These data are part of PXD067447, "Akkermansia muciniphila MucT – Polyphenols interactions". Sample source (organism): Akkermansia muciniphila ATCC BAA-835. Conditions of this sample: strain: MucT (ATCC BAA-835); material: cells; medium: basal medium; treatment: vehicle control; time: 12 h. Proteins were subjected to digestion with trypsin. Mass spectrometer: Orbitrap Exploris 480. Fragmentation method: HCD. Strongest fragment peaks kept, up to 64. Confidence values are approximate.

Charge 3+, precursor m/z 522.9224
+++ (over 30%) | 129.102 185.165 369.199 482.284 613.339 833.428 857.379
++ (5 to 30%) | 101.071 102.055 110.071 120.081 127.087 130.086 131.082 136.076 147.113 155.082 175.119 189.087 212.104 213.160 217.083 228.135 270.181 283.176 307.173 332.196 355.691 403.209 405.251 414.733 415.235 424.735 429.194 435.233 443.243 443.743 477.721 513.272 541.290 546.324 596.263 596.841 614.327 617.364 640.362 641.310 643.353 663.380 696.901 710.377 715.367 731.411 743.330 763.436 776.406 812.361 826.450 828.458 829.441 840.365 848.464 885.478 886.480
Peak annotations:
  175.119 y(1)
  369.199 y(3)
  482.284 y(4)
  710.377 y(6)
  355.691 y(6)++
  217.083 b(2)
  596.263 b(5)
  743.330 b(6)
  857.379 b(7)
  429.194 b(7)++
  477.721 b(8)++
  189.087 a(2)
  102.055 imm. E
  110.071 imm. H
  120.081 imm. F
Assignment: SELHEFNPMLGHR
Chance of being right: 99%
Elemental formula: C68H103N21O20S | Precursor error: +2.9 ppm | Intensity explained: 31% | Measured neutral mass: 1565.745 Da | Termini: one end was not made by the enzyme